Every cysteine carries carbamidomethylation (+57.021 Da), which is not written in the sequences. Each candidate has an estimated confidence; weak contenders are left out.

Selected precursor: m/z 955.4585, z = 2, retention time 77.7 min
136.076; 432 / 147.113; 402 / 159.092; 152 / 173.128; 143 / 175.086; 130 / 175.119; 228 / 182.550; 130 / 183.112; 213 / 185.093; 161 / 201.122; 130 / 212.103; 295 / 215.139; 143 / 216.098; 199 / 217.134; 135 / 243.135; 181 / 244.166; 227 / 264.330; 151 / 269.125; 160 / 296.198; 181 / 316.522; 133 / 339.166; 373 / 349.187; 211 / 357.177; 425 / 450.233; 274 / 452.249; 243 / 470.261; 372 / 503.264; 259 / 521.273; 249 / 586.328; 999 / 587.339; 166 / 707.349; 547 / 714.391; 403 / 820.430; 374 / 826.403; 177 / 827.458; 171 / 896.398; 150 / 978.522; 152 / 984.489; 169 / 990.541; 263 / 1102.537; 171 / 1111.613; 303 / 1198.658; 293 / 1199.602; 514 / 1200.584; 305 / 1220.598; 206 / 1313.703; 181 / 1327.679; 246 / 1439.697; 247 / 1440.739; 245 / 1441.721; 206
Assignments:
- 147.113: y1 +K
- 349.187: y2 +W[Oxidation]
- 450.233: y3 +T
- 521.273: y4 +A
- 707.349: y5 +W
- 820.430: y6 +I
- 990.541: y8 +GI
- 1439.697: y12
- 357.177: b4
- 503.264: y4-H2O
- 339.166: b4-H2O
- 269.125: PNG internal
- 136.076: imm Y
- 159.092: imm W
Putative peptide: ASTPNGYDNGIIWATW[Oxidation]K
Certainty: 0.90
Chemical formula: C87H124N22O27 | Monoisotopic mass: 1908.9006 Da | Share of listed intensity explained: 34% | Taxon: Homo sapiens | Precursor neutral mass: 1908.902 Da | Order not fixed by the main ion series: A1-P4, G6-N9, G10-I11

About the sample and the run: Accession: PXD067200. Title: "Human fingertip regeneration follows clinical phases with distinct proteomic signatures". The sample was obtained from Homo sapiens. Sample conditions: material: wound fluid; clinical group: fingertip amputation wound; treatment: silicone finger cap. The peptides result from digestion with trypsin. Recorded on Q Exactive HF.